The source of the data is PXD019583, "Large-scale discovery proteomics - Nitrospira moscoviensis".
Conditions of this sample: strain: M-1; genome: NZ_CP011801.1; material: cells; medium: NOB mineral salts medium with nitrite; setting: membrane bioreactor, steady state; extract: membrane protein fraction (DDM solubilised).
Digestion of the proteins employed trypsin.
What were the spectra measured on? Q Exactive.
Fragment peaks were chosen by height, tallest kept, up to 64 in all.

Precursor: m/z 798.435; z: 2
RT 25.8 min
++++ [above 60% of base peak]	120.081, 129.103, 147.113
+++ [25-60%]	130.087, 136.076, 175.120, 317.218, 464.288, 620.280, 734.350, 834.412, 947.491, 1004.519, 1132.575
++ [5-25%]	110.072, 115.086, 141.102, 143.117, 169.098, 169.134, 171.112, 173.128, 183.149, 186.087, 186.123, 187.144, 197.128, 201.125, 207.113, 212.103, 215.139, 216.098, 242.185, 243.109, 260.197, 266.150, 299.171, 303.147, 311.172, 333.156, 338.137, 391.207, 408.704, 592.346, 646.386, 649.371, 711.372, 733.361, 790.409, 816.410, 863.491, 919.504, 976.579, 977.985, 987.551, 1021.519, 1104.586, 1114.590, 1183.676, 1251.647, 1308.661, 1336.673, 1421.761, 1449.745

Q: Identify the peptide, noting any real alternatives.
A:
1) AYRGGDITLGQFGLK | very strong, 99%

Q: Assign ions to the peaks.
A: 129.103 y1-H2O, 147.113 y1, 120.081 imm. F, 620.280 b6, 130.087 y1-NH3, 317.218 y3, 464.288 y4, 136.076 imm. Y, 834.412 b8, 1132.575 b11, 1004.519 b10, 947.491 b9, 260.197 y2, 1336.673 b13, 207.113 a2, 733.361 b7, 1421.761 a14, 816.410 b8-H2O, 1104.586 a11, 919.504 a9, 186.087 internal GQ, 215.139 internal IT, 649.371 y6, 197.128 internal IT-H2O, 391.207 b3, 592.346 y5, 976.579 y9, 143.117 internal LG-CO, 171.112 internal LG, 333.156 internal GQF, 1449.745 b14, 187.144 internal IT-CO, 408.704 b8-H2O^2+, 242.185 y2-H2O, 863.491 y8, 299.171 internal LGQ

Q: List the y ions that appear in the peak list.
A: y1, y2, y3, y4, y5, y6, y8 and y9.